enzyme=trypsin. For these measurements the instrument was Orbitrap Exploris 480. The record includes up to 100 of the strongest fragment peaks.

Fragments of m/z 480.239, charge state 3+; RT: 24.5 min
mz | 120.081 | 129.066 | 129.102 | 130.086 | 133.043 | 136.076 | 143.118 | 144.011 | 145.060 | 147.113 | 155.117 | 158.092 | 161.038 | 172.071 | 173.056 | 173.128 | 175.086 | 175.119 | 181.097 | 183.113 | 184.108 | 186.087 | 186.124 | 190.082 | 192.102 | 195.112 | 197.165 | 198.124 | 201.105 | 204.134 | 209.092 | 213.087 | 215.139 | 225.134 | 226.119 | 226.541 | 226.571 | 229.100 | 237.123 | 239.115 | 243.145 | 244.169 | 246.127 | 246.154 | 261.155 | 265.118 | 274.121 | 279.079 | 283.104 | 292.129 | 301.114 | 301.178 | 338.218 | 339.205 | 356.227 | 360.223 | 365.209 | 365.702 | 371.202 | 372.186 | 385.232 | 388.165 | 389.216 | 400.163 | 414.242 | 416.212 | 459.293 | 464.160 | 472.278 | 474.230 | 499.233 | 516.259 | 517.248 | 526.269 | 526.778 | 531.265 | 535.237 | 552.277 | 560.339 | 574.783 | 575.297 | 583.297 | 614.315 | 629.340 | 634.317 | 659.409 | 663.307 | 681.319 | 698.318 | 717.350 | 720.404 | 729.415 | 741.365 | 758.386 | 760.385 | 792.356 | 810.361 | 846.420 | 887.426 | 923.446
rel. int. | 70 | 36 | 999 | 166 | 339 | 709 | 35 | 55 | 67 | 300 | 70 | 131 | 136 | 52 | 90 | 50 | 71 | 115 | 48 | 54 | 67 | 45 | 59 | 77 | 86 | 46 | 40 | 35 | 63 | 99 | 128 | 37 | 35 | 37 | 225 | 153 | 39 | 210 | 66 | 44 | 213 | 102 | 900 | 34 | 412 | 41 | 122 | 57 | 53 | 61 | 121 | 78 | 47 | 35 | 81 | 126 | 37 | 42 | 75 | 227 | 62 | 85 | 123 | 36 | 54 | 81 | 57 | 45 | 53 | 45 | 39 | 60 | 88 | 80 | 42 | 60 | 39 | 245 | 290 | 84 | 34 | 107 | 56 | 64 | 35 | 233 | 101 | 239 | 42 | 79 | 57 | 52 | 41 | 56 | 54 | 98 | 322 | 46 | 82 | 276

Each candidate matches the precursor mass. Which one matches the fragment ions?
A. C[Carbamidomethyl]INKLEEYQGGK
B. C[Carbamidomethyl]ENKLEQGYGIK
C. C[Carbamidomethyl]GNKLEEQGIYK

The answer is A. b and y ions that find a matching peak: 17 for A, 1 for B and 1 for C.

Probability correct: 0.99
Identified fragments:
147.113: y1+
204.134: y2+
261.155: y3+
389.216: y4+
195.112: y4++
552.277: y5+
681.319: y6+
810.361: y7+
923.446: y8+
526.269: y9++
583.297: y10++
274.121: b2+
388.165: b3+
516.259: b4+
629.340: b5+
758.386: b6+
887.426: b7+
129.102: y1-H2O+
130.086: y1-NH3+
186.124: y2-H2O+
243.145: y3-H2O+
371.202: y4-H2O+
372.186: y4-NH3+
663.307: y6-H2O+
792.356: y7-H2O+
574.783: y10-NH3++
499.233: b4-NH3+
741.365: b6-NH3+
133.043: a1+
246.127: a2+
474.230: p-H2O+++
158.092: int(QG-CO)
186.087: int(QG)
292.129: int(YQ)
356.227: int(INK)
535.237: int(LEEY)
136.076: imm. Y